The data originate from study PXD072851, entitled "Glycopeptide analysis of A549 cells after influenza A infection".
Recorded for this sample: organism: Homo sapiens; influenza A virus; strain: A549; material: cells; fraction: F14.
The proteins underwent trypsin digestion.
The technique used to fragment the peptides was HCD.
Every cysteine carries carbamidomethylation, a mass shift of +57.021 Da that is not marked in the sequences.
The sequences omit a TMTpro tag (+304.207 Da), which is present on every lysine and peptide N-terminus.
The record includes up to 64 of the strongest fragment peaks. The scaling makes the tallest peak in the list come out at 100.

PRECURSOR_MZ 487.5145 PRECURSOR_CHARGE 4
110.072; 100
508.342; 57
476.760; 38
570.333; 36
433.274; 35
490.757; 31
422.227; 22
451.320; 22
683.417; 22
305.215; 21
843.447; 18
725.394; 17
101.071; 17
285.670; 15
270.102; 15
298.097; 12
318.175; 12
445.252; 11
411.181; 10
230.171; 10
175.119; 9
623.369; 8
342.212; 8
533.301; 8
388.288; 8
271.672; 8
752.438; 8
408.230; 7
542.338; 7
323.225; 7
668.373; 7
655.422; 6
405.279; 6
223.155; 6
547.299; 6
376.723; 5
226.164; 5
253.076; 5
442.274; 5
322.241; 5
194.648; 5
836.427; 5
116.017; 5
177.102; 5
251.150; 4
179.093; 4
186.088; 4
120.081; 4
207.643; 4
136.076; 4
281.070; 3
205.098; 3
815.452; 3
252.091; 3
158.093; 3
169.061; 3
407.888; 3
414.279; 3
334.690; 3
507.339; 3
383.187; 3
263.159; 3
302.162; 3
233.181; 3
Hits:
1. QHICHIQGCGK selected as M+1 (75%)
2. QHICHIEGCGK (15%)
Observed mass: 1946.029 Da (M+1 peak)
Explained peaks for the first candidate: 101.071 -> immonium Q, 110.072 -> immonium H, 158.093 -> internal QG-CO, 186.088 -> internal QG, 223.155 -> internal HI-CO, 226.164 -> y(1)++, 251.150 -> internal HI, 270.102 -> internal CH-CO, 285.670 -> b(2)++, 298.097 -> internal CH, 305.215 -> intact tag, 334.690 -> y(3)++, 342.212 -> b(3)++, 405.279 -> a(1), 407.888 -> b(7)+++, 411.181 -> internal HIC, 422.227 -> b(4)++, 433.274 -> b(1), 451.320 -> y(1), 490.757 -> b(5)++, 508.342 -> y(2), 542.338 -> a(2), 547.299 -> b(6)++, 570.333 -> b(2), 655.422 -> a(3), 668.373 -> y(3), 683.417 -> b(3), 725.394 -> y(4), 815.452 -> a(4), 836.427 -> y(5)-NH3, 843.447 -> b(4)